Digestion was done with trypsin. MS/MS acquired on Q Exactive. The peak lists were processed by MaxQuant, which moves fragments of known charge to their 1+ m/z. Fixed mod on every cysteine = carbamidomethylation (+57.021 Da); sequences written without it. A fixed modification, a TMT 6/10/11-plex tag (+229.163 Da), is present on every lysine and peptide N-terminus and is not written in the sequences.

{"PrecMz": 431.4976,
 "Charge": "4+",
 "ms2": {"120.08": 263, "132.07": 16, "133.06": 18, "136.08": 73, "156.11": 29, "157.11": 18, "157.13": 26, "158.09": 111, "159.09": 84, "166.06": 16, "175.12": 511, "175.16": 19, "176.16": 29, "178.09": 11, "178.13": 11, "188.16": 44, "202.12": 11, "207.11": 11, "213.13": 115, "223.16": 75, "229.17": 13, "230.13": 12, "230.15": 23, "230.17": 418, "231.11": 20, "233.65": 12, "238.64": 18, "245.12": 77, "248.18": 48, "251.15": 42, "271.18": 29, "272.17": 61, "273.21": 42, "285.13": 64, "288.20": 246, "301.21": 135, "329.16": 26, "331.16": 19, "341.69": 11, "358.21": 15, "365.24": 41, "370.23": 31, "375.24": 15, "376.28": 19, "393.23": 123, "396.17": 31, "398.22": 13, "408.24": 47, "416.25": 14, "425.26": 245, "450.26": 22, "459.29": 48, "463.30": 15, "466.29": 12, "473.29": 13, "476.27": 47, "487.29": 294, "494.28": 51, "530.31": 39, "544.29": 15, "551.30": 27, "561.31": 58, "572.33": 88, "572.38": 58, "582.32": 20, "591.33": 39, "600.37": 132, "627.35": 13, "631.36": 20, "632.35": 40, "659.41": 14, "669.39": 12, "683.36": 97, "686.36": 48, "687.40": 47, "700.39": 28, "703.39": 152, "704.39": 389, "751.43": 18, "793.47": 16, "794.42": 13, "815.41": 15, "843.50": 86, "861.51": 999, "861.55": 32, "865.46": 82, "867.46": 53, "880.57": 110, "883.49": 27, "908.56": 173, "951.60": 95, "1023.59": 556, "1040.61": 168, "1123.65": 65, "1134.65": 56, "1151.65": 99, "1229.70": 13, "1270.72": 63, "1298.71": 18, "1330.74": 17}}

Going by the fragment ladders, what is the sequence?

Given a precursor m/z of 431.4976 and a charge of 4+, the neutral mass equals 1721.961 Da.

The y series is read from the C-terminus and starts from water plus a proton (19.018):
y1 175.12: +156.10 = R
y2 288.20: +113.08 = L/I
y3 425.26: +137.06 = H
y4 572.33: +147.07 = F
y5 700.39: +128.06 = Q
y6 815.41: +115.02 = D
y8 1229.70: +414.29 = a gap (could be G + K(+229.16), in either order)
y9 1330.74: +101.04 = T
Final y -> MH+: 392.23 = Y with the terminal +229.16

b series, read from the N-terminus, starting from a proton (1.007):
b1 393.23: +392.22 = Y with the terminal +229.16
b2 494.28: +101.05 = T
b3 551.30: +57.02 = G
b4 908.56: +357.26 = K(+229.16)
b5 1023.59: +115.03 = D
b6 1151.65: +128.06 = Q
b7 1298.71: +147.06 = F
What is left from the last b ion to MH+ less water: 406.25 = a gap, not read here

Match: YTGKDQFHIR, calculated mass 1721.962 Da. The steps do not tell L from I, so the letters chosen there are not shown by the ladders.

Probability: 99%
Annotated peaks:
ion	m/z
Imm-F	120.08
Imm-Y	136.08
y1-H2O	157.11
y1-NH3	158.09
y1	175.12
y3++	213.13
intact tag	230.17
y2-NH3	271.18
y2	288.20
a1	365.24
b1	393.23
internal-FHI	398.22
y3-NH3	408.24
y3	425.26
a2	466.29
b2-H2O	476.27
b2	494.28
internal-GKD	530.31
b3	551.30
y4	572.33
internal-TGKD	631.36
y5-NH3	683.36
y5	700.39
y6	815.41
a4	880.57
b4	908.56
b5	1023.59
a6	1123.65
b6	1151.65
y8	1229.70
a7	1270.72
b7	1298.71
y9	1330.74